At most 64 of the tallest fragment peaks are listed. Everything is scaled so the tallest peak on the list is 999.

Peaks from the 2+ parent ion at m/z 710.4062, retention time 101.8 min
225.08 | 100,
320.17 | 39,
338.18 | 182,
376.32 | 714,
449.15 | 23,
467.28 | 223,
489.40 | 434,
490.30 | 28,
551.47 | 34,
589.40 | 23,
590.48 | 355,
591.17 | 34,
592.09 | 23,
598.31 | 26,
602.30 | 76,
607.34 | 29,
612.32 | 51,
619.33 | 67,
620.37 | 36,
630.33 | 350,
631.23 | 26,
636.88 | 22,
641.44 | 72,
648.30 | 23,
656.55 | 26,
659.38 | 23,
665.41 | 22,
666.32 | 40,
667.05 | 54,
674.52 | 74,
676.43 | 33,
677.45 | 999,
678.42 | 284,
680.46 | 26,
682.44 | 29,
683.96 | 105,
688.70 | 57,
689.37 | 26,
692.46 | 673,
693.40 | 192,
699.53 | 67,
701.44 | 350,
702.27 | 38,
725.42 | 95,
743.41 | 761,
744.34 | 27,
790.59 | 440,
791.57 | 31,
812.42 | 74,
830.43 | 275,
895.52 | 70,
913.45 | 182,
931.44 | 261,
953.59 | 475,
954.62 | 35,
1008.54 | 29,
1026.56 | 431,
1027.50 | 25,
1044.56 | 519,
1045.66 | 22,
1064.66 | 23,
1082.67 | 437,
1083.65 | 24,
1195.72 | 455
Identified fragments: 376.32: y1 +K(+229.16); 489.40: y2 +L; 590.48: y3 +T; 677.45: y4 +S; 790.59: y5 +L; 953.59: y6 +Y; 1082.67: y7 +E; 1195.72: y8 +L; 667.05: y9 2+ +H; 225.08: b2 +SH; 338.18: b3 +L; 467.28: b4 +E; 630.33: b5 +Y; 743.41: b6 +L; 830.43: b7 +S; 931.44: b8 +T; 1044.56: b9 +L; 659.38: y4-H2O; 1064.66: y7-H2O; 320.17: b3-H2O; 449.15: b4-H2O; 612.32: b5-H2O; 725.42: b6-H2O; 812.42: b7-H2O; 913.45: b8-H2O; 1026.56: b9-H2O; 602.30: a5; 701.44: prec-H2O 2+; 490.30: y2 M+1; 631.23: b5 M+1; 678.42: y4 M+1; 744.34: b6 M+1; 791.57: y5 M+1; 954.62: y6 M+1; 1027.50: b9-H2O M+1; 1045.66: b9 M+1; 1083.65: y7 M+1
Potential peptides:
1. SHLEYLSTLK(+229.16) | confident, 99%
Mods: a TMT 6/10/11-plex tag on K10
Error: +0.4 ppm
Explained intensity: 82%
Cleavages seen: 9 of 9
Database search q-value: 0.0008
From protein: Amino acid transporter heavy chain SLC3A2 (Slc3a2, P10852)
Position in protein: 139-148
Residues the ladder does not order: none

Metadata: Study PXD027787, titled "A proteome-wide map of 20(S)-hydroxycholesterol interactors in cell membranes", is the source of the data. Species of origin: Mus musculus. Conditions of this sample: strain: NIH3T3; material: cell lysate; extract: biotinylated 20(S)-hydroxycholesterol probe pulldown; method: TMT6plex labelling, real-time search. Proteins were cut into peptides with trypsin. Fragmentation used: CID. Fragment tolerance: 0.5 m/z.